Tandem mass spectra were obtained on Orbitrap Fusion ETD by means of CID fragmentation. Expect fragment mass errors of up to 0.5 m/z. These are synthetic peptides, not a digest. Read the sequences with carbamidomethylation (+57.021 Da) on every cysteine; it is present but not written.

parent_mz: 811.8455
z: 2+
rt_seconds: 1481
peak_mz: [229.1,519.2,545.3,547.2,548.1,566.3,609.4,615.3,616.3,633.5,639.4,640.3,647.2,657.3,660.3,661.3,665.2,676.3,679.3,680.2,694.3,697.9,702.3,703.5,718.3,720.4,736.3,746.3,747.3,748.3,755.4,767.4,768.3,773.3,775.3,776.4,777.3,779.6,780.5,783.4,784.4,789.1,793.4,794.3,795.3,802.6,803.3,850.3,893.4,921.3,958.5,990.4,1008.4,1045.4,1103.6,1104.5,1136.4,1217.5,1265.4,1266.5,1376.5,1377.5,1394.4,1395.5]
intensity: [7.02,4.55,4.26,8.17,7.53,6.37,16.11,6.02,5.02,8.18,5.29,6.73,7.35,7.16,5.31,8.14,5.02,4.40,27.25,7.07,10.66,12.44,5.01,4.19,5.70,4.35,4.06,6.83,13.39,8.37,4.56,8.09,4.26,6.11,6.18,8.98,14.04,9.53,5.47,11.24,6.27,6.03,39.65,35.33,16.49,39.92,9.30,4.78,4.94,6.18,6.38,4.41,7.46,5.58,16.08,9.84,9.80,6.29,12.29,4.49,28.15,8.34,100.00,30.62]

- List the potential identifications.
  ESMDDSGKASQEEPL - 0.99

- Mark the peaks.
  - 229.1: y2
- 615.3: y5
- 633.5: b12 2+
- 647.2: b6-H2O
- 665.2: b6
- 697.9: b13 2+
- 702.3: y6
- 747.3: y14 2+
- 755.4: y7-H2O
- 773.3: y7
- 802.6: precursor-H2O 2+
- 850.3: b8
- 893.4: a9
- 921.3: b9
- 958.5: y9
- 990.4: b10-H2O
- 1008.4: b10
- 1045.4: y10
- 1136.4: b11
- 1265.4: b12
- 1266.5: b12 M+1
- 1376.5: b13-H2O
- 1377.5: b13-H2O M+1
- 1394.4: b13
- 1395.5: b13 M+1

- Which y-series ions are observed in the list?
  y2, y5, y6, y7, y9, y10 and y14.

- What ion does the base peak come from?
  The peak at m/z 1394.4 belongs to b13, i.e. the first 13 residues (ESMDDSGKASQEE), charge 1+.

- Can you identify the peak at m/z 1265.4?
  Ion b12 is the peak at m/z 1265.4: the first 12 residues (ESMDDSGKASQE), charge 1+.